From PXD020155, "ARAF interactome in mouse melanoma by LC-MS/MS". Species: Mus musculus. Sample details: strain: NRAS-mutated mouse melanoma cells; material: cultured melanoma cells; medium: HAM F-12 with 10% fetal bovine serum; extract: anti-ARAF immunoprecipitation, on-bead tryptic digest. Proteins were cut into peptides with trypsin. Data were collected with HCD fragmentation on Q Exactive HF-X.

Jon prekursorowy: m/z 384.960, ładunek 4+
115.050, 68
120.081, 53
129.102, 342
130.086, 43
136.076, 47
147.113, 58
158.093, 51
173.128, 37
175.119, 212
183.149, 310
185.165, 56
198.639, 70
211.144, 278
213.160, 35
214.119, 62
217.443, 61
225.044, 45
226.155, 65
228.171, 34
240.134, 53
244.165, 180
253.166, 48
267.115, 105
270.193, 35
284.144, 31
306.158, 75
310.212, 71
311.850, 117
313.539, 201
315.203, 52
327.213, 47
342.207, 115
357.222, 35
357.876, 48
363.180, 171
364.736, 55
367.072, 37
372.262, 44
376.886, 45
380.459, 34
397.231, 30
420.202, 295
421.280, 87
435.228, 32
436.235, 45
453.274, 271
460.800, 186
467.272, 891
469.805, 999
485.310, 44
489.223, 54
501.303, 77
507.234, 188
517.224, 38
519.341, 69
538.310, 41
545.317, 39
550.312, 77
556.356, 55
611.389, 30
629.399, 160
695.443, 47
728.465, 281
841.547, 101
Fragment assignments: y(1)-NH3 (158.093), y(1) (175.119), b(2)-NH3 (253.166), b(2) (270.193), y(2) (306.158), b(10)+++ (311.850), b(3) (327.213), y(3) (363.180), p-H2O++++ (380.459), y(4) (420.202), b(10)++ (467.272), y(5)-H2O (489.223), y(5) (507.234), b(6) (538.310), b(12)-H2O++ (550.312)
ID: LRGPGGPR(me2)GGPSGGMR (very likely, 85%)
PTMs: dimethylation on R8
Calculated mass: 1535.8103 Da
Matched intensity: 30%
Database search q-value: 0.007
Source protein: Ras GTPase-activating protein-binding protein 1 (G3bp1, P97855)
Position in protein: 426-441
Organism: Mus musculus
Precursor neutral mass: 1535.811 Da
Order not shown by the fragments: L1-R2, P4-G6, P7-G10